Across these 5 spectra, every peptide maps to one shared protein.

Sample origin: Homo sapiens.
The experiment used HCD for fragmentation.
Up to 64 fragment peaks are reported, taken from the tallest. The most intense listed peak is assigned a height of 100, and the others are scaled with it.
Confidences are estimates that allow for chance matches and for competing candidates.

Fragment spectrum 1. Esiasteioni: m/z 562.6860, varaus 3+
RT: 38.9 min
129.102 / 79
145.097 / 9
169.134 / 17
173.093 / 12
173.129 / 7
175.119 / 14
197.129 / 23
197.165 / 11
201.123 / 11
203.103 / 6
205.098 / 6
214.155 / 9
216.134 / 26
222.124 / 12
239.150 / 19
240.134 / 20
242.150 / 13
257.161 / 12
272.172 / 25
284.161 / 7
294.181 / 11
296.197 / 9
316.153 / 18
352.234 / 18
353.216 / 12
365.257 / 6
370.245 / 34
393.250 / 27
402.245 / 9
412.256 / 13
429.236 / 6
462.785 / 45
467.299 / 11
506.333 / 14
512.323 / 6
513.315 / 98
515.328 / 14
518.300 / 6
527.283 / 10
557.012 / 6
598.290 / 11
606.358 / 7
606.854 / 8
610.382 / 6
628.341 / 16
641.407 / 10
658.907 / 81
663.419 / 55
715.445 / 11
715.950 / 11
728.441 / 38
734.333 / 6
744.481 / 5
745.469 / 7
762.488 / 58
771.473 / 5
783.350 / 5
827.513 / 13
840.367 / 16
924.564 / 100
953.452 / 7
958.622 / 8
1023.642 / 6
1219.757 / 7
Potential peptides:
* KQLPPVVPVSKPGALR, probability 99%
Labelled peaks: y1 175.119, y5 513.315, y6 641.407, y7 728.441, y8 827.513, y9 924.564, y9++ 462.785, y10++ 512.323, y12 1219.757, y12++ 610.382, y13++ 658.907, y14++ 715.445, b2 257.161, b3 370.245, b4 467.299, b6 663.419, b7 762.488, b2-H2O 239.150, b2-NH3 240.134, b3-H2O 352.234, b3-NH3 353.216, b7-H2O 744.481, b7-NH3 745.469, prec-NH3+++ 557.012, int(PV-CO) 169.134, int(PV) 197.129, int(QL-CO) 214.155, int(SK) 216.134, int(QL) 242.150, int(PVS) 284.161, int(PPV) 294.181, int(PVV) 296.197, int(PPVV) 393.250, int(PVSK) 412.256, y14++ isotope 715.950

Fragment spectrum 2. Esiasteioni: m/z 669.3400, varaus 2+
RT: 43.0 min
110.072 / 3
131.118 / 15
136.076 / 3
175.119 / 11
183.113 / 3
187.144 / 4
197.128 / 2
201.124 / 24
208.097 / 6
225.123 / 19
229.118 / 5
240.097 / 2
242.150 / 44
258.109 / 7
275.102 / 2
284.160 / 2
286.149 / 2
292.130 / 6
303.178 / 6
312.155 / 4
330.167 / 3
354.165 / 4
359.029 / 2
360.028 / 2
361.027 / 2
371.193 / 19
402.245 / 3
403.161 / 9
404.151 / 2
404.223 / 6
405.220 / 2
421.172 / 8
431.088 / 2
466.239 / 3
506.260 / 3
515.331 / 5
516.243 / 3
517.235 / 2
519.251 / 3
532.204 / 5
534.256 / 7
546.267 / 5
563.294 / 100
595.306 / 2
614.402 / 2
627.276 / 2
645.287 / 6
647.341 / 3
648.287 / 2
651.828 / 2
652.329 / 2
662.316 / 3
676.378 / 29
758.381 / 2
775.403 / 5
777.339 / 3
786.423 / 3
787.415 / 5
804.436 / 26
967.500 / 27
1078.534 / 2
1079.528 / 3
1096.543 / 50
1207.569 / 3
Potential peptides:
* LQEYQLPYQR, probability 90%
Labelled peaks: y1 175.119, y2 303.178, y3 466.239, y4 563.294, y5 676.378, y6 804.436, y7 967.500, y8 1096.543, b2 242.150, b3 371.193, b4 534.256, b5 662.316, b6 775.403, y2-NH3 286.149, y4-NH3 546.267, y6-NH3 787.415, y8-H2O 1078.534, y9-NH3 1207.569, b2-NH3 225.123, b3-NH3 354.165, b4-H2O 516.243, b4-NH3 517.235, b5-NH3 645.287, a4 506.260, int(QE-H2O) 240.097, int(QE) 258.109, int(YQ) 292.130, int(QEY-H2O) 403.161, int(QEY) 421.172, Imm-Y 136.076, y8-H2O isotope 1079.528

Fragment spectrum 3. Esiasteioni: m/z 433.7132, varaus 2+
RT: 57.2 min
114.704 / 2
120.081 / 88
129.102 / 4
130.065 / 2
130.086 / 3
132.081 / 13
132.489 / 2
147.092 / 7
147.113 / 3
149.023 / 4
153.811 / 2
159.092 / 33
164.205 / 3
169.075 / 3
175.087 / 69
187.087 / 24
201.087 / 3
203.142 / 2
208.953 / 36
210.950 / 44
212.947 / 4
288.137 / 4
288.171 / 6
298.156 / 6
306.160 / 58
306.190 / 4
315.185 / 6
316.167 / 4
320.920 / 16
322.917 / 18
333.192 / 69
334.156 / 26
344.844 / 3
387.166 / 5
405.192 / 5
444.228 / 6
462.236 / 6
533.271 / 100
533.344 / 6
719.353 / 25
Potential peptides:
* FWAEWK, probability 99%
Labelled peaks: y1 147.113, y2 333.192, y3 462.236, y4 533.271, y5 719.353, b2 334.156, b3 405.192, y1-H2O 129.102, y1-NH3 130.086, y2-H2O 315.185, y2-NH3 316.167, y3-H2O 444.228, a2 306.160, int(AE) 201.087, int(WAE) 387.166, Imm-F 120.081, Imm-W 159.092

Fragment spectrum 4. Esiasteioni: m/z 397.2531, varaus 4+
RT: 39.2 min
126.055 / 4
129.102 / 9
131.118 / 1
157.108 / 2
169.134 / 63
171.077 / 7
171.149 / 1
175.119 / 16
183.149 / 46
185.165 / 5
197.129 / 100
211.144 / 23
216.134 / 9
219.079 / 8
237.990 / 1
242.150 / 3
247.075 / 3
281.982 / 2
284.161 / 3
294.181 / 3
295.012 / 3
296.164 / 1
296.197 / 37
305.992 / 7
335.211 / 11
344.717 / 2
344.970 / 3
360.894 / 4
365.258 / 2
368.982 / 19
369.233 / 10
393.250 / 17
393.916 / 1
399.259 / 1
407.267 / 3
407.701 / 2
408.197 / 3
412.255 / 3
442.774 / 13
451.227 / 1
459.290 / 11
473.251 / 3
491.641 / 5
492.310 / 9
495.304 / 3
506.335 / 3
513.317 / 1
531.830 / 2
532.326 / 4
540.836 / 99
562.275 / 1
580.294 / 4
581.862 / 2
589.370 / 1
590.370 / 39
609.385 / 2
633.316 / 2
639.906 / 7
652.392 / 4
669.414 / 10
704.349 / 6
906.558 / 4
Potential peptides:
* LPPVVPVSKPGALRR, probability 99%
Labelled peaks: y1 175.119, y6 669.414, y6++ 335.211, y7++ 399.259, y8++ 442.774, y9++ 492.310, y10++ 540.836, y10+++ 360.894, y11++ 590.370, y11+++ 393.916, y12++ 639.906, y13++++ 344.717, y14+++ 491.641, y14++++ 368.982, b2 211.144, b4 407.267, b5 506.335, b9++ 459.290, y1-H2O 157.108, y6-NH3 652.392, y10-H2O++ 531.830, y10-NH3++ 532.326, y11-NH3++ 581.862, a2 183.149, int(PV-CO) 169.134, int(PV) 197.129, int(SK) 216.134, int(GAL) 242.150, int(PVS) 284.161, int(PPV) 294.181, int(PVV) 296.197, int(PPVV) 393.250, int(PVSK) 412.255, int(PGALR) 495.304, int(PPVVPV) 589.370, y14++++ isotope 369.233

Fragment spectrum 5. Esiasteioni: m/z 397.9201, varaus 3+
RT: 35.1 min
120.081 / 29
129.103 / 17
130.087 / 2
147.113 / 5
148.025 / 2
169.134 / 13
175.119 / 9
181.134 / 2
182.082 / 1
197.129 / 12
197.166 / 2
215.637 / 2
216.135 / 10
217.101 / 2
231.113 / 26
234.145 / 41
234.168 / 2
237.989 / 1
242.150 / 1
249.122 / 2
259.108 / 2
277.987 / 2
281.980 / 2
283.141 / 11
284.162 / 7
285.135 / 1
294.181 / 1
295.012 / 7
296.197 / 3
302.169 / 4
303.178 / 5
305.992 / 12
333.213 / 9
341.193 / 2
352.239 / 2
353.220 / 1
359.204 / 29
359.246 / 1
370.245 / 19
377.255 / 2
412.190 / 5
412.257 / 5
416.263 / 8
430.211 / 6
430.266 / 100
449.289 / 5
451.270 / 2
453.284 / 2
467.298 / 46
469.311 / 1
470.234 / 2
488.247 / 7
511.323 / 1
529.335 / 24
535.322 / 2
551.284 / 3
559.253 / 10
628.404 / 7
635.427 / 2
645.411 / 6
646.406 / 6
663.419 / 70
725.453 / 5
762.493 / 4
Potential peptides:
* KQLPPVVPVSK, probability 99%
Labelled peaks: y1 147.113, y2 234.145, y3 333.213, y4 430.266, y4++ 215.637, y5 529.335, y6 628.404, y7 725.453, b3 370.245, b4 467.298, b6 663.419, b7 762.493, y1-H2O 129.103, y1-NH3 130.087, y2-H2O 216.135, y4-H2O 412.257, y5-H2O 511.323, b3-H2O 352.239, b3-NH3 353.220, b4-H2O 449.289, b6-H2O 645.411, a6 635.427, int(PV-CO) 169.134, int(PV) 197.129, int(QL) 242.150, int(PVS) 284.162, int(PPV) 294.181, int(PVV) 296.197

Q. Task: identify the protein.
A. Telethonin (TCAP, O15273).

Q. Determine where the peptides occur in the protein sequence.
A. FWAEWK (21-26), LQEYQLPYQR (78-87), KQLPPVVPVSK (138-148), KQLPPVVPVSKPGALR (138-153), LPPVVPVSKPGALRR (140-154).

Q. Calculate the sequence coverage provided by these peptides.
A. 33 of 167 amino acid residues (20%).